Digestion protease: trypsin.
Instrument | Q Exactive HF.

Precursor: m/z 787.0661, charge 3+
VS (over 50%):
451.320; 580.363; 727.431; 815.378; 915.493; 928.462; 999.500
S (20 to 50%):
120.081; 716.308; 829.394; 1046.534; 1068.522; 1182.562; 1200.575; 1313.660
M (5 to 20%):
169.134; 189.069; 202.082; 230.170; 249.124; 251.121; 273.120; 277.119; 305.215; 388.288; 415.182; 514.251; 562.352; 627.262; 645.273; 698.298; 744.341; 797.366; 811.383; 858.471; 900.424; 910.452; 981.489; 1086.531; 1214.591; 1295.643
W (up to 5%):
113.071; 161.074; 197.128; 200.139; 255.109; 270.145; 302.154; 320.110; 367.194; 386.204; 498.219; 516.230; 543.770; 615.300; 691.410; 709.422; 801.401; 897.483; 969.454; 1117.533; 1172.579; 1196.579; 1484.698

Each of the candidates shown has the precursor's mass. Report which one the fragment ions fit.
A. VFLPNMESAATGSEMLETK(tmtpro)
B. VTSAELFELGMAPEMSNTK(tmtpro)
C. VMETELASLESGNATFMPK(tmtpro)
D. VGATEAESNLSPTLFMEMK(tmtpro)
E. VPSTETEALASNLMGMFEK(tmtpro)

E; VPSTETEALASNLMGMFEK(tmtpro). Matched b and y ions per candidate: 1 for A, 1 for B, 1 for C, 1 for D and 16 for E.

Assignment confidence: high
Peak assignments: 120.081: Imm-F, 161.074: internal MG-28, 169.134: a2, 189.069: internal MG, 197.128: b2, 202.082: internal SN, 249.124: internal FE-28, 255.109: internal ASN-18, 273.120: internal ASN, 277.119: internal FE, 302.154: internal LMG, 305.215: intact tag, 320.110: internal MGM, 367.194: b4-18, 386.204: internal LASN, 415.182: internal PSTE, 451.320: y1, 514.251: b5, 516.230: internal PSTET, 562.352: y2-18, 580.363: y2, 615.300: b6, 645.273: internal PSTETE, 709.422: y3-18, 727.431: y3, 744.341: b7, 797.366: b8-18, 815.378: b8, 858.471: y4, 897.483: y5-18, 910.452: b9-18, 915.493: y5, 928.462: b9, 981.489: b10-18, 999.500: b10, 1046.534: y6, 1068.522: b11-18, 1086.531: b11, 1172.579: a12, 1182.562: b12-18, 1200.575: b12, 1295.643: b13-18, 1313.660: b13, 1484.698: b15-17